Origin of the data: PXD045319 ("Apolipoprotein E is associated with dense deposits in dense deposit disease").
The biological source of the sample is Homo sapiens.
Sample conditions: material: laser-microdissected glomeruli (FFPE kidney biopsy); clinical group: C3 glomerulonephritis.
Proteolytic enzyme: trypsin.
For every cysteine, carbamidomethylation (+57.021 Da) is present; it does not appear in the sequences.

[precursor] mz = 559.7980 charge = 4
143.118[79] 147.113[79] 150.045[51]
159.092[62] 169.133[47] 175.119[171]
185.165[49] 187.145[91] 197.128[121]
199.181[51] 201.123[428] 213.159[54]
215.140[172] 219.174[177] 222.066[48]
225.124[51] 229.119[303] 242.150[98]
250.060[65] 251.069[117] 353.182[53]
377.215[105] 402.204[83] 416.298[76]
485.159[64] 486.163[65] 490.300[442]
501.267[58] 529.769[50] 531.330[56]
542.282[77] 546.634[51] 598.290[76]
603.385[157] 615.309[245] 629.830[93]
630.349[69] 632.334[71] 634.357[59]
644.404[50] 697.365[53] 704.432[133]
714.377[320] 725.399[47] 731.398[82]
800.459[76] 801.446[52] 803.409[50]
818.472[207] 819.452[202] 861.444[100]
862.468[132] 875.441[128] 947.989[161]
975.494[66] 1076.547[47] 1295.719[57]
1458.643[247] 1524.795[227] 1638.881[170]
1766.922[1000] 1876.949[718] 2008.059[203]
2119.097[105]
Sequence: VELQELNDRFANYIEKVR
Confidence: almost certain
Modified residues: none | Formula: C99H158N28O31 | Calculated monoisotopic mass: 2235.1648 Da | Precursor error: -0.8 ppm | Matched intensity: 46% | Source protein: Desmin (DES, P17661) | Residues: 110-127 | Taxon: Homo sapiens | Precursor neutral mass: 2235.163 Da | Residues whose order the peaks leave open: V1-E2, N7-D8, R9-Y13, E15-V17
Fragment ions:
  175.119 y1+
  201.123 a2+
  229.119 b2+
  242.150 LQ internal
  531.330 y4+
  546.634 y13+++
  632.334 y15+++
  644.404 y5+
  697.365 y11-NH3++
  819.452 y13++
  875.441 y14-NH3++
  947.989 y15++
  1295.719 y10+
  1524.795 y12+
  1766.922 y14+
  1876.949 y15-H2O+
  2008.059 y16+
  2119.097 y17-H2O+
Probable co-eluting peptide: KGTDVNVFNTILTTR (3+), giving y3+ 377.215, y4+ 490.300, b5+ 501.267, y5+ 603.385, b6+ 615.309, y6+ 704.432, b7+ 714.377, y7+ 818.472, b8+ 861.444, b9+ 975.494